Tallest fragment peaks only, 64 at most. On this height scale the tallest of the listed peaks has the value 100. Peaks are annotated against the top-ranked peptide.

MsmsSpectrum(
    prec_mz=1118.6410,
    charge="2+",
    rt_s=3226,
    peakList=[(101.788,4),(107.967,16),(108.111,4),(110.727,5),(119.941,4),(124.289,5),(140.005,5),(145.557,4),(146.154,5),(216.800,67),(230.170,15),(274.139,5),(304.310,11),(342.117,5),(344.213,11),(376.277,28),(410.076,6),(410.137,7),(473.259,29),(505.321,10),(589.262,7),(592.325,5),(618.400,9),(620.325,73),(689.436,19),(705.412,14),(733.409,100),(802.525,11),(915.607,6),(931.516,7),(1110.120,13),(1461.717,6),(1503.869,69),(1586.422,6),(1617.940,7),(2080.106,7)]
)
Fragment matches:
230.170 whole tag
344.213 b1
376.277 y1
473.259 b2
505.321 y2
589.262 internal PTNFE
592.325 a3
618.400 y3
620.325 b3
689.436 y4
705.412 a4
733.409 b4
802.525 y5
915.607 y6
931.516 b6
1110.120 parent-NH3++
1503.869 y11
Likeliest peptide: [+229.1629]-NEFIPTNFEILALEK[+229.1629]
Reliability: 99%
Modified residues: a TMT 6/10/11-plex tag on the N-terminus and a TMT 6/10/11-plex tag on K15 | Elemental formula: C99[13C]8H168N20[15N]2O29 | Calculated mass: 2235.2557 Da | Precursor error: +5.3 ppm | Source protein: Insulin-degrading enzyme (Ide, P35559) | Location: 528-542 | Observed mass: 2235.267 Da

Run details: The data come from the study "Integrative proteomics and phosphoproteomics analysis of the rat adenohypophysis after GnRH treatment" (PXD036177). The origin of the sample is Rattus norvegicus. Recorded for this sample: material: adenohypophysis; multiplexed conditions: negative control and GnRH (gonadorelin) treated. Enzyme used for proteolysis: trypsin. Acquired on Q Exactive HF with HCD.